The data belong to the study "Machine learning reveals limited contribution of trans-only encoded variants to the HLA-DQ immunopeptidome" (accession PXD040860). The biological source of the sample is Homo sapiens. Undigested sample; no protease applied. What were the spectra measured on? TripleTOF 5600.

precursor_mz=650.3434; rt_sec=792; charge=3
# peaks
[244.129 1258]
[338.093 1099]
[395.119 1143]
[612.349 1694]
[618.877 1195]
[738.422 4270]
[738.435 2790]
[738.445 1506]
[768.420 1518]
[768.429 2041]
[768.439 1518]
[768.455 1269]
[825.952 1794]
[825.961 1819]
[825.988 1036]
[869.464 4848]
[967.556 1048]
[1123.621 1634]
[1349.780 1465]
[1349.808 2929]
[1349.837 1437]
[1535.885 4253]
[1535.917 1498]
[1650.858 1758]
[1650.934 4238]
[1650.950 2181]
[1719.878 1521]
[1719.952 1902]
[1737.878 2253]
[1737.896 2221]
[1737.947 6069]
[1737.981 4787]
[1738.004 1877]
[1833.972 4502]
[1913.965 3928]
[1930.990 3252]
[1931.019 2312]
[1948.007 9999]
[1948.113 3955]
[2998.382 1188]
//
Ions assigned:
y2 +PQ 244.129
y6 738.422
y9 +RTQ 1123.621
y11 +LI 1349.808
y13 +GE 1535.885
y13++ 768.439
y14++ +D 825.952
y15 +S 1737.947
y15++ 869.464
Call: NPSDGELIRTQPQRLPQ
P(correct): 0.90
Next best: nothing close
Molecular formula: C82H137N27O28
Mass error: -2.2 ppm
Share of listed intensity explained: 28%
Backbone bonds with an ion: 7 of 16
Species: Homo sapiens
Neutral mass: 1948.008 Da
Order not fixed by the main ion series: N1-P2, G5-E6, R9-Q11, P12-L15, P16-Q17